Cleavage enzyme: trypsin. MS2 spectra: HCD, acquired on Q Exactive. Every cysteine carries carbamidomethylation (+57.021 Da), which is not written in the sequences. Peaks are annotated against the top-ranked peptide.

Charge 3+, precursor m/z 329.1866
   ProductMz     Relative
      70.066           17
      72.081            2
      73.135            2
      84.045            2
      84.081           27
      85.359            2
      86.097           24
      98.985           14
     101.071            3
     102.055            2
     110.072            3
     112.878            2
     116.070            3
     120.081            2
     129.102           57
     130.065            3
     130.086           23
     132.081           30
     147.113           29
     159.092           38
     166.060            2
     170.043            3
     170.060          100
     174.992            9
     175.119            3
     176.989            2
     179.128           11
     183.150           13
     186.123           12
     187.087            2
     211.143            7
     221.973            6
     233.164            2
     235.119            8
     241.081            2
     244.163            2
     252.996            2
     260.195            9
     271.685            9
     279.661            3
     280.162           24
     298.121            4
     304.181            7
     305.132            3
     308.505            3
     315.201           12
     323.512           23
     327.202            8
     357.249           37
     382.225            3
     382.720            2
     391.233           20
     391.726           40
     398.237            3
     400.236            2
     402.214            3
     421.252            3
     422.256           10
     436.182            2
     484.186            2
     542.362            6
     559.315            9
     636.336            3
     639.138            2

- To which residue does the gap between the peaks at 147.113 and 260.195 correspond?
  Peak-to-peak difference 113.082; matches leucine or isoleucine (L/I), residue mass 113.084.

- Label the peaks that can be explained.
  147.113,y1
260.195,y2
357.249,y3
179.128,y3 2+
542.362,y5
271.685,y5 2+
400.236,y7 2+
129.102,y1-H2O
130.086,y1-NH3
327.202,y6-H2O 2+
391.233,y7-H2O 2+
391.726,y7-NH3 2+
298.121,b2-NH3
484.186,b4-NH3
323.512,prec-NH3 3+
183.150,PI-CO internal
186.123,GK internal
211.143,PI internal
70.066,immonium P
84.045,immonium E-H2O
84.081,immonium K-NH3
86.097,immonium L/I
101.071,immonium Q
102.055,immonium E
159.092,immonium W

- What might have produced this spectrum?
  WQEGKPIK, 98%